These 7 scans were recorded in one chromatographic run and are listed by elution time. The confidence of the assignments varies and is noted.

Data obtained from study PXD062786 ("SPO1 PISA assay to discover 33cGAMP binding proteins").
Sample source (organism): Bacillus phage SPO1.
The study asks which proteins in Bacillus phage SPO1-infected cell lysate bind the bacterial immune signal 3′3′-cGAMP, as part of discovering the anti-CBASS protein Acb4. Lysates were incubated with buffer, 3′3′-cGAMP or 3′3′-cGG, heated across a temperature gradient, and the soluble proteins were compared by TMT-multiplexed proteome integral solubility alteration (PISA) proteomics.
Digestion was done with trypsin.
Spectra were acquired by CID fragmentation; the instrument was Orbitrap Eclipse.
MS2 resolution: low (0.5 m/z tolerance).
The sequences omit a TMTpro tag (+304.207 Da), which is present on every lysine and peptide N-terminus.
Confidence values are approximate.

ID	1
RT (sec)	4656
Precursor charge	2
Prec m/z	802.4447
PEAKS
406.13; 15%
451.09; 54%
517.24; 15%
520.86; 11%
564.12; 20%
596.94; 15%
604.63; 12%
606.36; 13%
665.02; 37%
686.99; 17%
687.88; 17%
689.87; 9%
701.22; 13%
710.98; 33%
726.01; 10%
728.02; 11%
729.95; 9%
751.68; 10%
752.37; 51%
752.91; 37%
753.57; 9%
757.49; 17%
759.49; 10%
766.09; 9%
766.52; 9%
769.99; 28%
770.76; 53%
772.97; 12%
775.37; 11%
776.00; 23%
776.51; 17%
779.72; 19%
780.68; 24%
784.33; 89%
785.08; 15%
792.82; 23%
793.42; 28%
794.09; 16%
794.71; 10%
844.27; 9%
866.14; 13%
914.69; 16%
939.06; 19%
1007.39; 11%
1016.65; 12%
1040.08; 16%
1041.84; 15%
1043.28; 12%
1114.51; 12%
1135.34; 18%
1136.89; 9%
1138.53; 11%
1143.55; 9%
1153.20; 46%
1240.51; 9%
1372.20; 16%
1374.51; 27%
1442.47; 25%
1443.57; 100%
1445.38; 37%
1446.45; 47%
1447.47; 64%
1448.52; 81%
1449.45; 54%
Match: M[+31.9898]ENVETLK
Probability correct: 90%
Other possibilities: n/a
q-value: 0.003
From protein: DNA 3'-5' helicase (34.33, B6V2U6)
Order not shown by the fragments: M1-E2
Peak annotations: 451.09 = y1; 1153.20 = b7; 665.02 = y3; 710.98 = b3; 793.42 = parent-H2O++; 564.12 = y2; 939.06 = b5; 1135.34 = b7-H2O; 1040.08 = b6; 794.09 = y4; 596.94 = b2; 1007.39 = y6

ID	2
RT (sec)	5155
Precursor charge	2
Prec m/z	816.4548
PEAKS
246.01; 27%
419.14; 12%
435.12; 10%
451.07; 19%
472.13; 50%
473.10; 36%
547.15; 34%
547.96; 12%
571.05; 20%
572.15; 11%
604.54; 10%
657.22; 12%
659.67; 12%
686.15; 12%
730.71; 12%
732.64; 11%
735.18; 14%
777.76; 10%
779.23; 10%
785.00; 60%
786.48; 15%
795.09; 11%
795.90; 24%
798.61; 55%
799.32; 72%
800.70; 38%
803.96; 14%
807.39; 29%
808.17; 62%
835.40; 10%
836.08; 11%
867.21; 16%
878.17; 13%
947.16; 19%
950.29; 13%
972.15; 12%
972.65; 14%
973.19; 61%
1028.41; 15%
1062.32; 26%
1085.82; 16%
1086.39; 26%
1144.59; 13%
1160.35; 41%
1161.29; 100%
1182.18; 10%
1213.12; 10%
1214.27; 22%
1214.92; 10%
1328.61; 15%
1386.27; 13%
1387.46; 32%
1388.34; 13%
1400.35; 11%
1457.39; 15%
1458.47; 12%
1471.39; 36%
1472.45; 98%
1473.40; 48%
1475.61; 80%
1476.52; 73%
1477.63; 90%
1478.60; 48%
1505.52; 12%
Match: NQLSSINVPEAR
Probability correct: 99%
Other possibilities: n/a
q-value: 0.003
Order not shown by the fragments: L3-N7, P9-E10, A11-R12
Peak annotations: 472.13 = y4; 547.15 = b2; 807.39 = parent-H2O++; 246.01 = y2; 571.05 = y5; 419.14 = b1; 547.96 = b2 isotope

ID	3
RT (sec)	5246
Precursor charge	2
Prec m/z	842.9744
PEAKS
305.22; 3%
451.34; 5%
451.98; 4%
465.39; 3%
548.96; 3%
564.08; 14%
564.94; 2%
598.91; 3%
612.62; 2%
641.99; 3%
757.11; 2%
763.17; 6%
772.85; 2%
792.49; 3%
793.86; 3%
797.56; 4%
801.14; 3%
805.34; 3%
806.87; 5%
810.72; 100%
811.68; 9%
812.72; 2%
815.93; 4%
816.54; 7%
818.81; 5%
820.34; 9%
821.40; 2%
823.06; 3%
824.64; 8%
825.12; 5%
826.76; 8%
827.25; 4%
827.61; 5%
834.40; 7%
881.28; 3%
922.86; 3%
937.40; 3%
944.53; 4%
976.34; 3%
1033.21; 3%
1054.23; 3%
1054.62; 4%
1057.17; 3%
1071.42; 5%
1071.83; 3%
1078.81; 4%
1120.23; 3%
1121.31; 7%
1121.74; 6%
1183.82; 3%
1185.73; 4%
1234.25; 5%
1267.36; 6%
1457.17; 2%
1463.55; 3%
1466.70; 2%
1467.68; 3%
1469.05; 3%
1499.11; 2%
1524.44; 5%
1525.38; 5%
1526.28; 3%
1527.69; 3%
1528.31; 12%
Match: IM[+15.9949]SGPEADIK
Probability correct: 80%
Other possibilities: none of these [20%]
Peak annotations: 564.08 = y2; 1121.31 = b8; 1267.36 = y9; 976.34 = y6

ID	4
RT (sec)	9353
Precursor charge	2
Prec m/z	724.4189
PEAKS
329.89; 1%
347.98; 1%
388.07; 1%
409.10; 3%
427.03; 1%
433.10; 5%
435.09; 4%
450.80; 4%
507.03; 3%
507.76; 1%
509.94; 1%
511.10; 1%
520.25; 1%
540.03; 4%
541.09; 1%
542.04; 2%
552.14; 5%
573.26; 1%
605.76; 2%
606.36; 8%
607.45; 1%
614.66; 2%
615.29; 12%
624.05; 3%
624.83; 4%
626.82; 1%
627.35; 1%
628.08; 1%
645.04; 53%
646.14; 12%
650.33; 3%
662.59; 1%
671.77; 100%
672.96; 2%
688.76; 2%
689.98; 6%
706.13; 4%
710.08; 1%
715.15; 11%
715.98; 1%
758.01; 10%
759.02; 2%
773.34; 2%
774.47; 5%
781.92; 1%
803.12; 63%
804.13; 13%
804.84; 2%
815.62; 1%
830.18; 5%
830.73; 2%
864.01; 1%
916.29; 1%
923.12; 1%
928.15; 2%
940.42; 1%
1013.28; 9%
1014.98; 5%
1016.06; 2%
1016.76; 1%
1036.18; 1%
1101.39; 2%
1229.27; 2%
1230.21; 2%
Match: QSGIIPISELS
Probability correct: 99%
Other possibilities: n/a
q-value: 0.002
Order not shown by the fragments: G3-I4, P6-I7, S8-E9, L10-S11
Peak annotations: 803.12 = b5; 645.04 = y6; 804.13 = b5 isotope; 646.14 = y6 isotope; 715.15 = parent-H2O++; 758.01 = y7; 1013.28 = b7; 689.98 = b4; 433.10 = b1; 435.09 = y4; 759.02 = y7 isotope; 1229.27 = b9; 928.15 = y9; 1230.21 = b9 isotope

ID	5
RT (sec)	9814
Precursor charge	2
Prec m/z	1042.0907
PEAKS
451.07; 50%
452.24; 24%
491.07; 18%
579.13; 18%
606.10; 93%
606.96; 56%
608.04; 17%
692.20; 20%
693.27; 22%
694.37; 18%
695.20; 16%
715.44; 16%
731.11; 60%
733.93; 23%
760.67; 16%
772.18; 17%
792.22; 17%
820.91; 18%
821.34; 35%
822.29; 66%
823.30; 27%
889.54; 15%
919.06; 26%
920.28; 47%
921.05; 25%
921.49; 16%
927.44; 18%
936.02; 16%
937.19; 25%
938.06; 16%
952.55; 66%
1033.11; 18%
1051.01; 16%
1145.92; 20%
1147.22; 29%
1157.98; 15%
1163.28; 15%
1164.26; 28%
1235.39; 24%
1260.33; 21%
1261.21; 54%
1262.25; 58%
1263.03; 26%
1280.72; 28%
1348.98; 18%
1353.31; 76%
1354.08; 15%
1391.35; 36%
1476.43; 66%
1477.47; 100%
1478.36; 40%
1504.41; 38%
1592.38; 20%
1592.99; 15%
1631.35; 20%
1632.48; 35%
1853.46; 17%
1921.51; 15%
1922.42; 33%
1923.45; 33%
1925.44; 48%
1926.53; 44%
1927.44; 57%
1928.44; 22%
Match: SVDGANAILDELQ[+0.9840]K picked at isotope +1
Probability correct: 30%
Other possibilities: SVDGANAILDELQK picked at isotope +2 [30%]; none of these [40%]
Peak annotations for the first candidate: 606.10 = b3; 822.29 = y4; 1476.43 = y11; 451.07 = y1; 823.30 = y4 isotope; 937.19 = y5; 693.27 = y3; 1260.33 = b10; 491.07 = b2; 938.06 = y5 isotope; 1163.28 = y7

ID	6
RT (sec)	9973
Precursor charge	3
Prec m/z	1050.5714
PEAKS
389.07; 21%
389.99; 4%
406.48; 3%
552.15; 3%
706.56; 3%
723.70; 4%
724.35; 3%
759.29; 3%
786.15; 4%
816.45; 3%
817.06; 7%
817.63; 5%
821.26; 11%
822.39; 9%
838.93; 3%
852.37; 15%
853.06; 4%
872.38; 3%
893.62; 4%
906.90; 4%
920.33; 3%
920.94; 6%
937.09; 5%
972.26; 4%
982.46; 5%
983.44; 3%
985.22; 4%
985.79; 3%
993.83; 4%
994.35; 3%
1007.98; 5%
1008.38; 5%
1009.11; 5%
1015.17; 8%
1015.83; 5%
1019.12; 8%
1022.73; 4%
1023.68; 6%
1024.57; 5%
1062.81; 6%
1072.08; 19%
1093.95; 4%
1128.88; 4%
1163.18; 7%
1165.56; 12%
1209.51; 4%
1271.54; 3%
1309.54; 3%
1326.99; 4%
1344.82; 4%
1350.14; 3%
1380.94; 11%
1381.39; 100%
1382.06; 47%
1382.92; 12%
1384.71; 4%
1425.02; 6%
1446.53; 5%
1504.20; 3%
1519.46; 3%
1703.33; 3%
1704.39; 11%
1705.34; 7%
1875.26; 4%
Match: GFNPQTQEALEIAPSVGVSVKPGES
Probability correct: 90%
Other possibilities: n/a
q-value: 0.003
From protein: Transcription factor 1 (TF1, P04445)
Order not shown by the fragments: G1-A9, L10-E11, P14-V16, G17-V18, P22-S25
Peak annotations: 1381.39 = b21++; 389.07 = y4; 1072.08 = b18++; 852.37 = b13++; 1165.56 = b20++; 821.26 = y5; 817.06 = b12++; 1446.53 = y12; 937.09 = y16++; 993.83 = b16++; 723.70 = y12++; 389.99 = y4 isotope; 920.33 = y6; 1519.46 = b11; 759.29 = y13++

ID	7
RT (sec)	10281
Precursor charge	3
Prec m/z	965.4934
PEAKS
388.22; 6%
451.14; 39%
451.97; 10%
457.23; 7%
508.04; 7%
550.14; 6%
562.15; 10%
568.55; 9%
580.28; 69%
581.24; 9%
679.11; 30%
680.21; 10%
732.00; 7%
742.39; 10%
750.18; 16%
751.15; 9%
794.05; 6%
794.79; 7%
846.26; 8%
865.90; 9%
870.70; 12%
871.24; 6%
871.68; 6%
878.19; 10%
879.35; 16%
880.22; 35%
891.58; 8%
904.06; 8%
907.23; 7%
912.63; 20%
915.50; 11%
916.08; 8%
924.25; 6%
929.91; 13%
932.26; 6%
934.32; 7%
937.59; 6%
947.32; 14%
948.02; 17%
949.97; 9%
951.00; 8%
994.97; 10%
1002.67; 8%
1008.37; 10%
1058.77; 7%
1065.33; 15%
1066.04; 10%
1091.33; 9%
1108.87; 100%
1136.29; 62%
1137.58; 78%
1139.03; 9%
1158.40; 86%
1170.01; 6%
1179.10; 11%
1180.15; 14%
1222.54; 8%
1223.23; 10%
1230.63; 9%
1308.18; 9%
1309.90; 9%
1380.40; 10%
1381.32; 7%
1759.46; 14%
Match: PETAGSFAAPFTEDGFSQAVEK
Probability correct: 90%
Other possibilities: n/a
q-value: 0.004
Order not shown by the fragments: P1-A8, P10-F11, T12-G15, F16-S17
Peak annotations: 1108.87 = b19++; 1158.40 = b20++; 580.28 = y2; 1136.29 = b9; 451.14 = y1; 880.22 = y13++; 679.11 = y3; 750.18 = y4; 1065.33 = b8; 947.32 = y6-H2O; 870.70 = y13-H2O++; 915.50 = y14++; 451.97 = y1 isotope; 1380.40 = b11; 562.15 = y2-H2O; 878.19 = y5; 680.21 = y3 isotope; 568.55 = b9++; 751.15 = y4 isotope; 581.24 = y2 isotope; 1222.54 = b21++; 891.58 = b15++; 1381.32 = b11 isotope; 1058.77 = y17-H2O++